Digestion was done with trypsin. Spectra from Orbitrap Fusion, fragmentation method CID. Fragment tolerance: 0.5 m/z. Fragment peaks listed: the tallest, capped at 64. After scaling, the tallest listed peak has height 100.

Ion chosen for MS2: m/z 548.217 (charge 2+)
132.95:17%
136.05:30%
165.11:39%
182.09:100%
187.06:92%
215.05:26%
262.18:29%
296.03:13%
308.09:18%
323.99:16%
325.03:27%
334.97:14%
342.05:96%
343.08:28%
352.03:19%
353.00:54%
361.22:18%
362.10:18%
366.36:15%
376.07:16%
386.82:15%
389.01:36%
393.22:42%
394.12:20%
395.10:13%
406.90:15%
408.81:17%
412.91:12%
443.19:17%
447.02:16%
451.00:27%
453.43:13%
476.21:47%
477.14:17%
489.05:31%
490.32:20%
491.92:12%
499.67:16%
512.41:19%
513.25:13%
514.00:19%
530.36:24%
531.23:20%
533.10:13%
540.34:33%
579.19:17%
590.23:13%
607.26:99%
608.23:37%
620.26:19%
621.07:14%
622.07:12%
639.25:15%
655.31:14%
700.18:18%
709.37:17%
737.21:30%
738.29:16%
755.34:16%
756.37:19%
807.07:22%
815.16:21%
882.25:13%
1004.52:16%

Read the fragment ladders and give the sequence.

Precursor m/z = 548.217, charge = 2+, neutral mass = 1094.419 Da.

Start at 19.018 (water plus a proton) and follow the y series from the C-terminus:
y1 182.09: +163.07 = Y
y2 342.05: +159.96 = C(+57.02)
y3 489.05: +147.00 = F
y4 620.26: +131.21 = M
Gap from the last y ion to MH+: 475.17 = a gap, not read here

Start at 1.007 (a proton) and follow the b series from the N-terminus:
b2 215.05: +214.04 = tentatively D + V, or L/I + T, order unknown
b3 362.10: +147.05 = F
b4 476.21: +114.11 = N
b5 607.26: +131.05 = M
From the last b ion up to MH+ less water: 470.16 = a gap, not read here

Putting the steps together: <214.04>FNMFC(cam)Y. This is not a full sequence.

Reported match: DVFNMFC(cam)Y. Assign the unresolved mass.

DV weighs 214.095, for the gap of 214.04.
The whole peptide comes to 1094.420 Da, against 1094.419 measured.

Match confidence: 99%
Annotation:
m/z 136.05: immonium Y
m/z 182.09: y(1)
m/z 187.06: a(2)
m/z 215.05: b(2)
m/z 342.05: y(2)
m/z 362.10: b(3)
m/z 476.21: b(4)
m/z 477.14: b(4) isotope
m/z 489.05: y(3)
m/z 579.19: a(5)
m/z 590.23: b(5)-NH3
m/z 607.26: b(5)
m/z 608.23: b(5) isotope
m/z 620.26: y(4)